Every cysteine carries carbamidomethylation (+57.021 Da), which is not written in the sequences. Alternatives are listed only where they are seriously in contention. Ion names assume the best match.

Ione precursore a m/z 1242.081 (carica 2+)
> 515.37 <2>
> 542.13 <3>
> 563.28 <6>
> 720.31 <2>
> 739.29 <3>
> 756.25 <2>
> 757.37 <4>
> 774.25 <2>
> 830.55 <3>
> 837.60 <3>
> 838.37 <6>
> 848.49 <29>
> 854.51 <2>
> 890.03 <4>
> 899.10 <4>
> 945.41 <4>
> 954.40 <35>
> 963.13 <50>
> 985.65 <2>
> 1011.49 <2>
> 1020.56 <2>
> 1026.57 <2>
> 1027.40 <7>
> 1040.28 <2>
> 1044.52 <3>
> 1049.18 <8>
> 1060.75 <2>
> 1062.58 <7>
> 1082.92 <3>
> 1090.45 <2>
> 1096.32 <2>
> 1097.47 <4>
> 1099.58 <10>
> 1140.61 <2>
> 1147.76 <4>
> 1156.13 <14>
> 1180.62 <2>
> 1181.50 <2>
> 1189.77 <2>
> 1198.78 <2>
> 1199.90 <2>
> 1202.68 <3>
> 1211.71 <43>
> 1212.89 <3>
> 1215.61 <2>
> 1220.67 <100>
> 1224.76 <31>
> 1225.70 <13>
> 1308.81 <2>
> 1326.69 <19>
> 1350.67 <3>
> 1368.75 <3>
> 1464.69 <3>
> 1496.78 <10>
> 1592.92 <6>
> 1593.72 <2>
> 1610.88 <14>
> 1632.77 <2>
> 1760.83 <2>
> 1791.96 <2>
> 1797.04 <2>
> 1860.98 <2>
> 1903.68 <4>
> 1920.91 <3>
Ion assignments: 563.28 [y5], 848.49 [y7], 1062.58 [y9], 1326.69 [y11], 1496.78 [y13], 1610.88 [y14], 1797.04 [y16], 899.10 [y16²⁺], 963.13 [y17²⁺], 1020.56 [y18²⁺], 1049.18 [y19²⁺], 1099.58 [y20²⁺], 1156.13 [y21²⁺], 1791.96 [b16], 1920.91 [b17], 830.55 [y7-H2O], 945.41 [y8-H2O], 1592.92 [y14-H2O], 890.03 [y16-H2O²⁺], 757.37 [b7-NH3], 1026.57 [b10-H2O], 1027.40 [b10-NH3], 1140.61 [b11-NH3]
First choice: (+43.01)-EITGDQSVNGITYVDRETGEEK
Estimated probability: 85%
Also possible: another sequence or form, 15%
Theoretical neutral mass: 2482.1460 Da | Share of listed intensity explained: 40% | Bond coverage: 13 of 21 | Neutral mass: 2482.147 Da

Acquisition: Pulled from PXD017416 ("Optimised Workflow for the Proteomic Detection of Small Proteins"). The biological source of the sample is Bacillus subtilis subsp. subtilis str. 168. Sample details: strain: 168 trp+; material: cells; extract: Lys-C digest; method: LTQ Orbitrap Elite, CID. Fragmentation = CID. The fragment scans are low resolution (about ±0.5 m/z).